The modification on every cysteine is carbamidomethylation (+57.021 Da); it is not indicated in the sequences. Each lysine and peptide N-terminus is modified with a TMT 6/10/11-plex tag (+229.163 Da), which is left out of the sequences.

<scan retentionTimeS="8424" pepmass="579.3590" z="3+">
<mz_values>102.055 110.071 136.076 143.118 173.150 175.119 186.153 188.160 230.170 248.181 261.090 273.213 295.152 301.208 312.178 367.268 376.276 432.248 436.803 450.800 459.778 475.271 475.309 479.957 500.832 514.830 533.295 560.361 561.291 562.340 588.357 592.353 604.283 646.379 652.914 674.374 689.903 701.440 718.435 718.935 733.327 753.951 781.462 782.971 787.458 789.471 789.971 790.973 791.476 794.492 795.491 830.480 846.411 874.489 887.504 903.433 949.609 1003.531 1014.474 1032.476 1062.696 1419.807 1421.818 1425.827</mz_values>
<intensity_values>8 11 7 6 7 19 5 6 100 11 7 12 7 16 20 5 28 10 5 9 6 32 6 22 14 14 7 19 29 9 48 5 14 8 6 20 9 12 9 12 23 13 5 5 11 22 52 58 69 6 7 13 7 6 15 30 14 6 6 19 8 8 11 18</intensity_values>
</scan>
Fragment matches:
y1 +K	376.276
y2^2 +K	367.268
y4 +SE	949.609
y4^2	475.309
y5 +I	1062.696
y7^2 +EI	652.914
y8^2 +M	718.435
b1 +A	301.208
b2 +M	432.248
b3 +E	561.291
b4 +I	674.374
b5 +I	787.458
b6 +S	874.489
b7 +E	1003.531
a1	273.213
a3	533.295
a4	646.379
E immonium	102.055
cleaved tag	230.170
y8^2 13C	718.935
Candidates:
#1 AMEIISEKK (prob. 99%)
Elemental formula: C69[13C]12H141N14[15N]3O21S
Calculated mass: 1735.0522 Da
Mass error: +1.7 ppm
Intensity explained: 31%
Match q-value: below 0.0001
Source protein: Nebulin (Neb, A0A571BF58)
Neutral mass: 1735.055 Da
Stretches of unproven order: none

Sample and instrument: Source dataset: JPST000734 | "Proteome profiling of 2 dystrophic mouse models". Material from Mus musculus was analysed. Digestion protease: trypsin. Instrument used: Q Exactive. Fragmentation used: HCD.